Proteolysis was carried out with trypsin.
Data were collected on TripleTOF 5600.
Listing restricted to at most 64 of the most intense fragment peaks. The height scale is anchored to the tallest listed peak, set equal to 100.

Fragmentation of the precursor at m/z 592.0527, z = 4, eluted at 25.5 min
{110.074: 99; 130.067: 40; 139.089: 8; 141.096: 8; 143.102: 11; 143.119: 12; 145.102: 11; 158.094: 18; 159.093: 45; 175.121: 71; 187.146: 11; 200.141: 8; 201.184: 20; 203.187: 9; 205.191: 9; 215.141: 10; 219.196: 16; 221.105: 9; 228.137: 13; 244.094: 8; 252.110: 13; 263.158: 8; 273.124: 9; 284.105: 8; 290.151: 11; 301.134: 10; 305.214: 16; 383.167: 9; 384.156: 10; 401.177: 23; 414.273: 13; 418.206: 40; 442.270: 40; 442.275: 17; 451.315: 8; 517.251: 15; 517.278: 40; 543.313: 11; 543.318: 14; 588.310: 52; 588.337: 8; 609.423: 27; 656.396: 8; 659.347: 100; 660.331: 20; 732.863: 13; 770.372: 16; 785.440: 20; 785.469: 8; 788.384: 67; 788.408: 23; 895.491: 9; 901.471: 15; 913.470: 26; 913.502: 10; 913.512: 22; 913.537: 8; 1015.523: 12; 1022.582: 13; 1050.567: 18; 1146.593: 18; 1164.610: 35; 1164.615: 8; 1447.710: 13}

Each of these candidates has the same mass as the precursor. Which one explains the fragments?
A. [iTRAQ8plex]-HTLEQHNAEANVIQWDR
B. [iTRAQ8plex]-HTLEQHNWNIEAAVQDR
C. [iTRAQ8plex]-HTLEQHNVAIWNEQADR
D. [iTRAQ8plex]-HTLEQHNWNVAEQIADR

B, that is, [iTRAQ8plex]-HTLEQHNWNIEAAVQDR. Counting the matched b and y ions gives 10 for A, 17 for B, 9 for C and 12 for D.

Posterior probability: 99%
Identified fragments:
110.074 immonium H
158.094 y1-NH3
159.093 immonium W
175.121 y1
215.141 internal-TL
244.094 internal-QD
252.110 internal-HN
263.158 b2-H2O^2
273.124 y2-NH3
290.151 y2
305.214 whole tag
401.177 y3-NH3
414.273 a1
418.206 y3
442.270 b1
517.278 y4
543.318 b2
588.310 y5
656.396 b3
659.347 y6
732.863 b9^2
770.372 y7-H2O
785.440 b4
788.384 y7
895.491 b5-H2O
901.471 y8
913.502 b5
1015.523 y9
1050.567 b6
1146.593 b7-H2O
1164.610 b7
1447.710 b9-NH3